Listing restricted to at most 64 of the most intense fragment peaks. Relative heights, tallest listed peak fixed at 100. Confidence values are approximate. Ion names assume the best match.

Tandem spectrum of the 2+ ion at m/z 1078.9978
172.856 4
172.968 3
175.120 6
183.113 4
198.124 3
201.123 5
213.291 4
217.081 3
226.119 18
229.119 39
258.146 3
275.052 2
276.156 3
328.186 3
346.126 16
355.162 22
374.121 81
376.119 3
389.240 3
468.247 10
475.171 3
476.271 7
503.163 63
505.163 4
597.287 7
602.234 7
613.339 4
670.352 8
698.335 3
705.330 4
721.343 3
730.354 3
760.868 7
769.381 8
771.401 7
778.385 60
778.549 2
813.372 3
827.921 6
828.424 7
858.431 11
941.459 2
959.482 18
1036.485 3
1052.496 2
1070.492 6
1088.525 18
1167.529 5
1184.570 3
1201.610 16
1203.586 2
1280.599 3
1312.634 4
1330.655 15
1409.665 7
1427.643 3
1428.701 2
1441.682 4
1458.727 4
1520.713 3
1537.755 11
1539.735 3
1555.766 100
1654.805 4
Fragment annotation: 276.156 y2 +EK, 389.240 y3 +L, 476.271 y4 +S, 670.352 y6 +GH, 771.401 y7 +T, 858.431 y8 +S, 959.482 y9 +T, 1088.525 y10 +E, 1201.610 y11 +L, 1330.655 y12 +E, 1555.766 y14 +PQ, 778.385 y14^2, 827.921 y15^2 +V, 275.052 b2 +C(pyrocam)M, 374.121 b3 +V, 503.163 b4 +E, 602.234 b5 +V, 258.146 y2-H2O, 1312.634 y12-H2O, 1441.682 y13-NH3, 721.343 y13-NH3^2, 1537.755 y14-H2O, 769.381 y14-H2O^2, 346.126 a3, 475.171 a4, 1070.492 prec-NH3^2, 183.113 int(SL-H2O), 198.124 int(PQ-CO), 201.123 int(SL), 226.119 int(PQ), 229.119 int(VE), 328.186 int(VEV), 355.162 int(PQE), 468.247 int(PQEL), 597.287 int(PQELE), 698.335 int(PQELET), 828.424 y15^2 13C
Proposed peptide: C(pyrocam)MVEVPQELETSTGHSLEK, probability 0.75 or something unlisted, probability 0.25
Observed mass: 2155.981 Da

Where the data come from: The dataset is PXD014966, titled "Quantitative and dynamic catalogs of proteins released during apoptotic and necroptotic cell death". Taxonomy: Homo sapiens. Sample details: time: 7 h; method: label-free. The digest was prepared with trypsin. Frag. method: HCD.